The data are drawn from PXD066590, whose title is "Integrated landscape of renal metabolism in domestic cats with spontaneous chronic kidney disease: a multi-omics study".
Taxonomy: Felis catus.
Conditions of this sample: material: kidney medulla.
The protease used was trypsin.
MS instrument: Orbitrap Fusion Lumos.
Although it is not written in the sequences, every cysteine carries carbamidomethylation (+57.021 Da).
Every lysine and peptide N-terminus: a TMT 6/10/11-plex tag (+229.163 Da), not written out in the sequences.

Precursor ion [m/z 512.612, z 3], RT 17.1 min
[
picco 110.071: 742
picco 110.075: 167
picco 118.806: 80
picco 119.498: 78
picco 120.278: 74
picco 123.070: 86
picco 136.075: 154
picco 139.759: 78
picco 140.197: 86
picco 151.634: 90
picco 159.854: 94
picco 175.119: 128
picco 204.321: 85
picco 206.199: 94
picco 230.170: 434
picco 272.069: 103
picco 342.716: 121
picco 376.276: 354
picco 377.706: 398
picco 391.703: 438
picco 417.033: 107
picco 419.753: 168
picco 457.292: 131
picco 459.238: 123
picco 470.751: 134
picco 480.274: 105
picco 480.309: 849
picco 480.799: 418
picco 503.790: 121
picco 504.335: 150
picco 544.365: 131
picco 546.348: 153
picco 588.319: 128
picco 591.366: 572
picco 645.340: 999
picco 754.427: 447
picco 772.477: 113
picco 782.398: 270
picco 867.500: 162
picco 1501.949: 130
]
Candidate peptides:
#1 SSPSGHYSQK | very high, 99%
Mods: only the fixed ones
Molecular formula: C61[13C]8H108N16[15N]2O21
Share of listed intensity explained: 50%
Bonds covered: 6 of 9
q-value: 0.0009
Protein match: OCIA domain-containing protein 1 (OCIAD1, A0ABI7W5U7)
Taxon: Felis catus
Neutral mass: 1534.814 Da
Residues the ladder does not order: S1-S4
Labelled peaks: y1 +K (376.276); y2 +Q (504.335); y3 +S (591.366); y4 +Y (754.427); b4 (588.319); b5 +G (645.340); b6 +H (782.398); b6²⁺ (391.703); immonium H (110.071); immonium Y (136.075); cleaved tag (230.170)